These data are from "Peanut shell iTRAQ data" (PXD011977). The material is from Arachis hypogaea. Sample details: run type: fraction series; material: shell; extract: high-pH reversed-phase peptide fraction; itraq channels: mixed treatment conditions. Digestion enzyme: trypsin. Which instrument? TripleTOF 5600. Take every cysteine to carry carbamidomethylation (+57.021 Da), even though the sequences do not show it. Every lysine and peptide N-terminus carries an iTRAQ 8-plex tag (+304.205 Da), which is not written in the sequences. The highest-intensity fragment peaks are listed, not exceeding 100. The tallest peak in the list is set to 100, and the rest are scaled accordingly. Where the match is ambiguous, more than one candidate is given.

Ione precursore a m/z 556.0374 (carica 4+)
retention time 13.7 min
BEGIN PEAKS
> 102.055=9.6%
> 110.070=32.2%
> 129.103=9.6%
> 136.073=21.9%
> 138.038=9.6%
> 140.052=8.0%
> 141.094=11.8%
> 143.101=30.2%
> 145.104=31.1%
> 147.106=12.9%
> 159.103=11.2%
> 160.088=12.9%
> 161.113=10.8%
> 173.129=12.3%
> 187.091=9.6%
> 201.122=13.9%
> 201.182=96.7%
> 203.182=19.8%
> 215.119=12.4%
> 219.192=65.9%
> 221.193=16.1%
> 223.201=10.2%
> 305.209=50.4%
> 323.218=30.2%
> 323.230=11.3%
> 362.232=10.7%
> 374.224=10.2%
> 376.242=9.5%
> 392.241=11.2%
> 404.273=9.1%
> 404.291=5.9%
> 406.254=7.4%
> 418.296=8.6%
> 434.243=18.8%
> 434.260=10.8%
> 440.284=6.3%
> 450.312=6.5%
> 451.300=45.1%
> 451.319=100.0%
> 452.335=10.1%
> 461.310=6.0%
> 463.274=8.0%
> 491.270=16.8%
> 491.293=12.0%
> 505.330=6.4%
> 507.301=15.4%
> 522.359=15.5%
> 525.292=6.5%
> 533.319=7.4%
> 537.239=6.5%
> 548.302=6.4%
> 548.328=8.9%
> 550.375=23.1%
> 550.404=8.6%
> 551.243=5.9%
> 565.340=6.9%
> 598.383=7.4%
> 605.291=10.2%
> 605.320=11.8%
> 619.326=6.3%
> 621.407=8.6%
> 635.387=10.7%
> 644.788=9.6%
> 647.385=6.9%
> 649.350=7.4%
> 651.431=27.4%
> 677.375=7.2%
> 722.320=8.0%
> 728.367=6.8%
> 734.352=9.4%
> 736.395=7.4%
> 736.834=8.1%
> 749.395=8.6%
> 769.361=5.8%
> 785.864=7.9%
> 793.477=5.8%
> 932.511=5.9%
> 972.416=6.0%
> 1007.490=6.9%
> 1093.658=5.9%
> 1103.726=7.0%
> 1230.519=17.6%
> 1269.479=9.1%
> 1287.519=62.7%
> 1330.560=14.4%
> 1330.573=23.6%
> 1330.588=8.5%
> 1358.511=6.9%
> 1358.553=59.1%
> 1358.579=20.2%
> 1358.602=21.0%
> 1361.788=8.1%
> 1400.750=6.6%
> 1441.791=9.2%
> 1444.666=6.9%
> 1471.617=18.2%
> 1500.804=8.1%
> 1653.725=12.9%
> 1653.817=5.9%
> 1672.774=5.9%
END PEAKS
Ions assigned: 451.319 = y1 +K, 550.375 = y2 +V, 651.431 = y3 +T, 1400.750 = y10, 362.232 = b1 +G, 491.270 = b2 +E, 605.320 = b3 +N, 734.352 = b4 +E, 972.416 = b6 +SE[+21.9819], 1230.519 = b8 +EE, 1287.519 = b9 +G, 1358.553 = b10 +A, 1471.617 = b11 +I, 1653.725 = b13-18, 463.274 = a2, 1330.560 = a10, 102.055 = imm. E, 305.209 = tag ion
Call: GENESEEEGAIVTVK with a sodium ion in place of a proton (+21.982 Da) (unlocalised)
Confidence: 90%